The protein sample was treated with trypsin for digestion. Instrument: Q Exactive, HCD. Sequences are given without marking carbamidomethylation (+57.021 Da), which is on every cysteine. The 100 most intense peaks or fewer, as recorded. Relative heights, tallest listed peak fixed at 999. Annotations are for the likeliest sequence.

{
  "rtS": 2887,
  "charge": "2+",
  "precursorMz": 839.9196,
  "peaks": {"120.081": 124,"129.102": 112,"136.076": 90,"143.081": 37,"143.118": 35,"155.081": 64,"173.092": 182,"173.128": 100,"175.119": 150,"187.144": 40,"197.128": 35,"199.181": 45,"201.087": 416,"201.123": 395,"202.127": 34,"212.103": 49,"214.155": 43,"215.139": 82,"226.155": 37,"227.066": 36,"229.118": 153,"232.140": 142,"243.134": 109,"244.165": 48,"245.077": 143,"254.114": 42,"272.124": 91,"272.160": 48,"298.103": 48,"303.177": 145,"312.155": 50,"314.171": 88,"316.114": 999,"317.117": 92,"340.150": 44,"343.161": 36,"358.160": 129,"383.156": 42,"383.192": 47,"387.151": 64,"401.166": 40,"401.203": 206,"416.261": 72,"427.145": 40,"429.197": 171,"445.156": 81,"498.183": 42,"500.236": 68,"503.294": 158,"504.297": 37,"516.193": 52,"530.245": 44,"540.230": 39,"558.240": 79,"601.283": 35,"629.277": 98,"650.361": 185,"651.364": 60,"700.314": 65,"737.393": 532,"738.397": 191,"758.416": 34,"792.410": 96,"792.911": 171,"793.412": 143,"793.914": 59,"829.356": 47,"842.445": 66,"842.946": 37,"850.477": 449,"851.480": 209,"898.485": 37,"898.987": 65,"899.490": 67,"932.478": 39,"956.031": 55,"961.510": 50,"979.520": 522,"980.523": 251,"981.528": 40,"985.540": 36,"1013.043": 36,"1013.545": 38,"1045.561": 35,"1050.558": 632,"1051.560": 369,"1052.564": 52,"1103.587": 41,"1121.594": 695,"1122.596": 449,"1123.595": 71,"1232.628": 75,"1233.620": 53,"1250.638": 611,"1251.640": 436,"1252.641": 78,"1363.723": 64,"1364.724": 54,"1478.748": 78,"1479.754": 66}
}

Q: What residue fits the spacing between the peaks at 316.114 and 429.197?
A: A gap of 113.083 fits leucine or isoleucine (L/I), residue mass 113.084.

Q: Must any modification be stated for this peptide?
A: Nope.

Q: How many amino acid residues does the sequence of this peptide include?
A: The peptide is 16 residues long.

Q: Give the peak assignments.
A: 175.119 y1, 232.140 y2, 303.177 y3, 416.261 y4, 503.294 y5, 650.361 y6, 737.393 y7, 850.477 y8, 979.520 y9, 1050.558 y10, 1121.594 y11, 1250.638 y12, 1363.723 y13, 1478.748 y14, 201.087 b2, 316.114 b3, 429.197 b4, 558.240 b5, 629.277 b6, 700.314 b7, 829.356 b8, 961.510 y9-H2O, 1103.587 y11-H2O, 1232.628 y12-H2O, 298.103 b3-H2O, 540.230 b5-H2O, 173.092 a2, 401.203 a4, 530.245 a5, 601.283 a6, 143.081 int(AA), 173.128 int(LS-CO), 201.123 int(LS), 215.139 int(IE-CO), 227.066 int(ED-H2O), 229.118 int(DI), 243.134 int(IE), 245.077 int(ED), 254.114 int(EAA-H2O), 272.124 int(EAA), 272.160 int(SLA), 314.171 int(IEA), 340.150 int(EDI-H2O), 358.160 int(EDI), 401.166 int(EAAE), 120.081 immonium F, 202.127 int(LS) isotope, 317.117 b3 isotope, 504.297 y5 isotope, 651.364 y6 isotope, 738.397 y7 isotope, 851.480 y8 isotope, 980.523 y9 isotope, 981.528 y9 2nd isotope, 1051.560 y10 isotope, 1052.564 y10 2nd isotope, 1122.596 y11 isotope, 1123.595 y11 2nd isotope, 1251.640 y12 isotope, 1252.641 y12 2nd isotope, 1364.724 y13 isotope, 1479.754 y14 isotope

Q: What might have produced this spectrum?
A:
- AEDIEAAELSFSLAGR (0.99)

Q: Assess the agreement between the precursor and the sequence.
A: The calculated m/z equals 839.9178; accordingly, the error equals +2.2 ppm.

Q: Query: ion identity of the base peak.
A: The identity of the m/z 316.114 peak is b3: the first 3 residues (AED), charge 1+.

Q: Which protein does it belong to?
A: Beta-glucosidase A (bglA, P26208, Acetivibrio thermocellus), residues 233 to 248.

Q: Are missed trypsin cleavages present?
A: Missed sites: 0.